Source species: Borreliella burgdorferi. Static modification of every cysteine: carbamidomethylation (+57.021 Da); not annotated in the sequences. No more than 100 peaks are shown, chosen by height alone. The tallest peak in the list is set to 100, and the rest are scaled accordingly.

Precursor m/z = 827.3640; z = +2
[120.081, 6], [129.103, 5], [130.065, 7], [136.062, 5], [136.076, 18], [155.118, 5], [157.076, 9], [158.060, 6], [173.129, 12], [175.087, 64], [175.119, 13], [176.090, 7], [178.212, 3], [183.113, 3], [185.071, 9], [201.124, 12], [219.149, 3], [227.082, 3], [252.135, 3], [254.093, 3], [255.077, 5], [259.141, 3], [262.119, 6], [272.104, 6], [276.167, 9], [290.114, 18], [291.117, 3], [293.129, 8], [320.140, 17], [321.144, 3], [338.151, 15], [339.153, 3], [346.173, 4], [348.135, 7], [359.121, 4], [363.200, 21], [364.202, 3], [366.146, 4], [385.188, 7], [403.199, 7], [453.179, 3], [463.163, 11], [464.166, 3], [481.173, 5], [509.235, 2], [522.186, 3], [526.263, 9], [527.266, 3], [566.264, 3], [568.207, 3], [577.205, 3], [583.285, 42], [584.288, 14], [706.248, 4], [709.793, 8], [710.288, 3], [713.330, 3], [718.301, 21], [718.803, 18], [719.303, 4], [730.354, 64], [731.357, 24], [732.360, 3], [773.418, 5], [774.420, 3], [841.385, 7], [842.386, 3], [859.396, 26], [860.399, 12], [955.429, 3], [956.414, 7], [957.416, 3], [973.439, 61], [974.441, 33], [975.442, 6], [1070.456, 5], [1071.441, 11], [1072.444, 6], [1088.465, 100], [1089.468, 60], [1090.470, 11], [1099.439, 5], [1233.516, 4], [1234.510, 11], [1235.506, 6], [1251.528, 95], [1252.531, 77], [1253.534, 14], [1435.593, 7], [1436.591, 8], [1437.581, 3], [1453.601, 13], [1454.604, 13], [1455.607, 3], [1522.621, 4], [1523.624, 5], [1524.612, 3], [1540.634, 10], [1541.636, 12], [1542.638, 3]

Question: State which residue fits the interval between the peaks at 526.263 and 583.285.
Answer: Spacing 57.022 -> glycine (G), residue mass 57.021.

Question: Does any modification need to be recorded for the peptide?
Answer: Yes, this peptide has oxidation on W3.

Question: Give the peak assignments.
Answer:
- 175.12: y1 +R
- 276.17: y2 +T
- 363.20: y3 +S
- 526.26: y4 +Y
- 583.29: y5 +G
- 730.35: y6 +F
- 859.40: y7 +E
- 973.44: y8 +N
- 1088.47: y9 +D
- 1251.53: y10 +Y
- 1453.60: y11 +W[+15.9949]
- 1540.63: y12 +S
- 201.12: b2 +LS
- 403.20: b3 +W[+15.9949]
- 566.26: b4 +Y
- 1071.44: b8
- 259.14: y2-NH3
- 346.17: y3-NH3
- 509.24: y4-NH3
- 713.33: y6-NH3
- 841.39: y7-H2O
- 955.43: y8-H2O
- 956.41: y8-NH3
- 1070.46: y9-H2O
- 1233.52: y10-H2O
- 1234.51: y10-NH3
- 1435.59: y11-H2O
- 1436.59: y11-NH3
- 718.30: y11-H2O 2+
- 1522.62: y12-H2O
- 1523.62: y12-NH3
- 183.11: b2-H2O
- 385.19: b3-H2O
- 173.13: a2
- 262.12: int SW[+15.9949]-CO
- 272.10: int SW[+15.9949]-H2O
- 290.11: int SW[+15.9949]
- 338.15: int W[+15.9949]Y-CO
- 359.12: int DNE
- 366.15: int W[+15.9949]Y
- 453.18: int SW[+15.9949]Y
- 481.17: int W[+15.9949]YD
- 522.19: int YDNE
- 568.21: int SW[+15.9949]YD
- 120.08: imm. F
- 136.08: imm. Y
- 291.12: int SW[+15.9949] isotope
- 339.15: int W[+15.9949]Y-CO isotope
- 364.20: y3 isotope
- 527.27: y4 isotope
- 584.29: y5 isotope
- 718.80: y11-H2O 2+ isotope
- 719.30: y11-H2O 2+ 2nd isotope
- 731.36: y6 isotope
- 732.36: y6 2nd isotope
- 842.39: y7-H2O isotope
- 860.40: y7 isotope
- 957.42: y8-NH3 isotope
- 974.44: y8 isotope
- 975.44: y8 2nd isotope
- 1072.44: b8 isotope
- 1089.47: y9 isotope
- 1090.47: y9 2nd isotope
- 1235.51: y10-NH3 isotope
- 1252.53: y10 isotope
- 1253.53: y10 2nd isotope
- 1437.58: y11-NH3 isotope
- 1454.60: y11 isotope
- 1455.61: y11 2nd isotope
- 1524.61: y12-NH3 isotope
- 1541.64: y12 isotope
- 1542.64: y12 2nd isotope

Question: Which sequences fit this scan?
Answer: LSW[+15.9949]YDNEFGYSTR
Est. probability: 0.99

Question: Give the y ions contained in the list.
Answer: y1, y2, y3, y4, y5, y6, y7, y8, y9, y10, y11 and y12.

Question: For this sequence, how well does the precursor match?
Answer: Taking 827.3626 as the calculated m/z, the error equals +1.7 ppm.